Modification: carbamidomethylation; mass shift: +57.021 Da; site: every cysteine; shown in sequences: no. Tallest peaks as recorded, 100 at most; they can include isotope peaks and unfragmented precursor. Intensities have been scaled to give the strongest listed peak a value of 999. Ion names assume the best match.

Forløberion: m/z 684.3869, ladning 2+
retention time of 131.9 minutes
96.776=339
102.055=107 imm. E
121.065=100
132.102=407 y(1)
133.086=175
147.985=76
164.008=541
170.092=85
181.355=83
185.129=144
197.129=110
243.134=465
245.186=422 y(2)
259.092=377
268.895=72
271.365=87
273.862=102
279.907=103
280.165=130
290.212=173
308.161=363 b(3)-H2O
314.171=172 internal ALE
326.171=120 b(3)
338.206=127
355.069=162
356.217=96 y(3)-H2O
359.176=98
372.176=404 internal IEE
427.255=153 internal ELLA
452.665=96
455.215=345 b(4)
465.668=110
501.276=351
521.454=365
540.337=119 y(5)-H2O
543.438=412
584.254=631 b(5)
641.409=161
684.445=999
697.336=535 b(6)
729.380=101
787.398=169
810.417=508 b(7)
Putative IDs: {"[-17.0265]-QTIEELLALELL": 0.99}
Modifications: cyclisation to pyroglutamate on the N-terminus
Monoisotopic mass: 1366.7595 Da
Error: -0.2 ppm
Explained intensity: 41%
Bonds covered: 7 of 11
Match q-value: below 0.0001
Stretches of unproven order: Q1-I3, A8-E10

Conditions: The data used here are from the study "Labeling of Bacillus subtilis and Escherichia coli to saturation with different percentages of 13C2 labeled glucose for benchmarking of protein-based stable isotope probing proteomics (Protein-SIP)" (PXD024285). The study's record names Escherichia coli and Bacillus subtilis subsp. subtilis 6051-HGW. Digestion of the proteins employed trypsin. Spectra from Q Exactive Plus, fragmentation method HCD.